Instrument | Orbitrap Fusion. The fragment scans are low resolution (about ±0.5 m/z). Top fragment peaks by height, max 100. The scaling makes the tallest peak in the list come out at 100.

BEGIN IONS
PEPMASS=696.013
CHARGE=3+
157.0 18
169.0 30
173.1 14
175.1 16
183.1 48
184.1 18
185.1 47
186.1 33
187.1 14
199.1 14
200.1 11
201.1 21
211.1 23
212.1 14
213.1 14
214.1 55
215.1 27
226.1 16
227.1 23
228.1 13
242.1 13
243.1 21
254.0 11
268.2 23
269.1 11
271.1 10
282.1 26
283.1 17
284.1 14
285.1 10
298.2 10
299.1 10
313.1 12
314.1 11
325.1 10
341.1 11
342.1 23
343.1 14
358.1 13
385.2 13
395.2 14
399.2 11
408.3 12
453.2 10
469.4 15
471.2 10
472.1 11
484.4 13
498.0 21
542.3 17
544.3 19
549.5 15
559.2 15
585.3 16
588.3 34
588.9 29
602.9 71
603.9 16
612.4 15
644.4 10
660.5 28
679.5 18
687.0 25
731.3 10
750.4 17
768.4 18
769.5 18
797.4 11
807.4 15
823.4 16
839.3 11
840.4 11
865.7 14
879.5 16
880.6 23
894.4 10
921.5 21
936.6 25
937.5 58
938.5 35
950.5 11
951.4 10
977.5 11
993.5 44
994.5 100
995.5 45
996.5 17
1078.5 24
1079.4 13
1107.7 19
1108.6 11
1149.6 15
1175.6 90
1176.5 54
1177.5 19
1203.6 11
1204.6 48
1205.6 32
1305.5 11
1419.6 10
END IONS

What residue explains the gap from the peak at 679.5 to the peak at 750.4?
Peak-to-peak difference 70.9; matches alanine (A), residue mass 71.0.

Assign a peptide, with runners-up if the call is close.
AAALGGPEDEPGAAEAHFLPR(+10) (confident, 99%)

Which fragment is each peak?
185.1 (y(1)), 214.1 (b(3)), 282.1 (y(2)), 299.1 (a(4)), 395.2 (y(3)), 542.3 (y(4)), 588.3 (y(11)++), 679.5 (y(5)), 750.4 (y(6)), 823.4 (y(15)++), 879.5 (y(7)), 880.6 (y(17)++), 950.5 (y(8)), 1078.5 (y(10)), 1079.4 (y(10) 13C), 1175.6 (y(11)), 1176.5 (y(11) 13C), 1419.6 (y(13))

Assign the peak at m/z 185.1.
m/z: 185.1 | Ion: y(1) | Description: the last residue (R), charge 1+